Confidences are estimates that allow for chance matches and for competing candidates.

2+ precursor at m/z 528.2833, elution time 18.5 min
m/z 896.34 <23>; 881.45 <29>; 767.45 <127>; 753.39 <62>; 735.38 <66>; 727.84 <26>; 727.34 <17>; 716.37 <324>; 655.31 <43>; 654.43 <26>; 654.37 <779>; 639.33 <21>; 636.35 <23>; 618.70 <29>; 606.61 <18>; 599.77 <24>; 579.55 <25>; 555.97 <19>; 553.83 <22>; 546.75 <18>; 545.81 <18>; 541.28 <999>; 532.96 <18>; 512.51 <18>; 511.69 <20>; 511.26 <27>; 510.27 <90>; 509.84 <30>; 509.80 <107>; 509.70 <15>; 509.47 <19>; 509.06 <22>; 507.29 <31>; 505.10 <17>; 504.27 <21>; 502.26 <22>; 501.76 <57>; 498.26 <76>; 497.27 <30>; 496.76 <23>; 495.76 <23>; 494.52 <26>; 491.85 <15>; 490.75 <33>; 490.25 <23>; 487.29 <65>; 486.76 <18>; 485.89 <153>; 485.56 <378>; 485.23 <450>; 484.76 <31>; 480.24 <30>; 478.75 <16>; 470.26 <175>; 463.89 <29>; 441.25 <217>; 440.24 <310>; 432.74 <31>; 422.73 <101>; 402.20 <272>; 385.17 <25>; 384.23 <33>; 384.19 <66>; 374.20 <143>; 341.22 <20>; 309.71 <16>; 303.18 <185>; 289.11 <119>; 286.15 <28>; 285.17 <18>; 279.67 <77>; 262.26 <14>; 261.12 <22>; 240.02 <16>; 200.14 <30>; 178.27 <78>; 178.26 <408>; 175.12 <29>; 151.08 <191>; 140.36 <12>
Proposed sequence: SSNLITHQR
P(correct): 0.99
Modified residues: none
Mass error: +0.1 ppm
Source protein: Zinc finger protein 436 (ZNF436, Q9C0F3)
Protein positions: 430-438
Protein's organism: Homo sapiens
Neutral mass: 1054.552 Da
Order taken from the database: none
Peaks accounted for:
y1 175.12
y2 303.18
y3 440.24
y4 541.28
y5 654.37
y6 767.45
y6^2 384.23
y7^2 441.25
y8^2 484.76
b3 289.11
b4 402.20
b7 753.39
b8 881.45
y2-H2O 285.17
y2-NH3 286.15
y5-H2O 636.35
y7-NH3^2 432.74
b4-H2O 384.19
b4-NH3 385.17
b5-H2O 497.27
b5-NH3 498.26
b7-H2O 735.38
a3 261.12
a4 374.20
internal-NLI 341.22

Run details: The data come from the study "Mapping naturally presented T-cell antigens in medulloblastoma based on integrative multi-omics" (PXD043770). Organism(s): Homo sapiens. Sample conditions: material: brain tumor tissue; clinical group: medulloblastoma; extract: HLA class I immunoprecipitation (W6/32). Note that the peptides were measured with no protease digestion. Instrument used: Orbitrap Fusion Lumos. Fragmentation used: CID.